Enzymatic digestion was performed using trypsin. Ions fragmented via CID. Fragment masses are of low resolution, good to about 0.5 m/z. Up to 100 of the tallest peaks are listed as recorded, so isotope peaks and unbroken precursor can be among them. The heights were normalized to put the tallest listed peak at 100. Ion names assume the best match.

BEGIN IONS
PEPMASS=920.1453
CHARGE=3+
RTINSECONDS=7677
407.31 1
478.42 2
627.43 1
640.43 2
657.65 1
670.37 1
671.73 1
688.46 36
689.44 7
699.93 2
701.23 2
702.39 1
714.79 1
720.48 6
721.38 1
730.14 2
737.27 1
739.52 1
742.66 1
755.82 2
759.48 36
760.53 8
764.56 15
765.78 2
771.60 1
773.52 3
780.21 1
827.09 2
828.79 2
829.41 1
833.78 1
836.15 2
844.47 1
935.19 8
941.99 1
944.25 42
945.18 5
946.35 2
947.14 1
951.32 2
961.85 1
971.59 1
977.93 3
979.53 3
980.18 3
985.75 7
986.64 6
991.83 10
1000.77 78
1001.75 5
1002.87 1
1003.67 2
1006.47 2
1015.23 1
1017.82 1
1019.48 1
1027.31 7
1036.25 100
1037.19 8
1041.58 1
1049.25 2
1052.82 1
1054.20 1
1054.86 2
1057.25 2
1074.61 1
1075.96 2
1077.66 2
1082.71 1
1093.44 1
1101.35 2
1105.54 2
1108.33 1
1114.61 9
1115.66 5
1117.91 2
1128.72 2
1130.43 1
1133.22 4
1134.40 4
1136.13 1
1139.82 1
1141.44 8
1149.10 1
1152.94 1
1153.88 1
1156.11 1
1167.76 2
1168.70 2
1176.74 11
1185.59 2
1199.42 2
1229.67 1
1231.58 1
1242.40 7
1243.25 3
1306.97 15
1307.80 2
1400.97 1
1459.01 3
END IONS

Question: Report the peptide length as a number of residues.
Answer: The peptide is 26 residues long.

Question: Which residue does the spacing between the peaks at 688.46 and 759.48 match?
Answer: The interval measures 71.02 and matches alanine (A), residue mass 71.04.

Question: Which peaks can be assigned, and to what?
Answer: 688.46 y6+, 759.48 y7+, 985.75 y9+, 1114.61 y10+, 720.48 b7+, 773.52 b15++, 944.25 b18++, 1000.77 b19++, 1036.25 b20++, 1141.44 b22++, 1176.74 b23++, 1242.40 b24++, 764.56 b15-H2O++, 935.19 b18-H2O++, 991.83 b19-H2O++, 1306.97 b25++ or y24-H2O++, 689.44 y6+ iso1, 721.38 b7+ iso1, 760.53 y7+ iso1, 986.64 y9+ iso1, 1115.66 y10+ iso1

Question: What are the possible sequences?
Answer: AGTEMVMPGDKIEVSVELIAPIAMEK
P(correct): 0.99

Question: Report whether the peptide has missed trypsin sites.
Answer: After K11; 1 in total.

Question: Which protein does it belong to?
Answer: Elongation factor Tu (tuf, Q6MJ00, Bdellovibrio bacteriovorus), residues 348 to 373.

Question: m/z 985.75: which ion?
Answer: Ion y9+ is the peak at m/z 985.75: the last 9 residues (LIAPIAMEK), charge 1+.

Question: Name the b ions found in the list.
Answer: b7, b15, b18, b19, b20, b22, b23 and b24.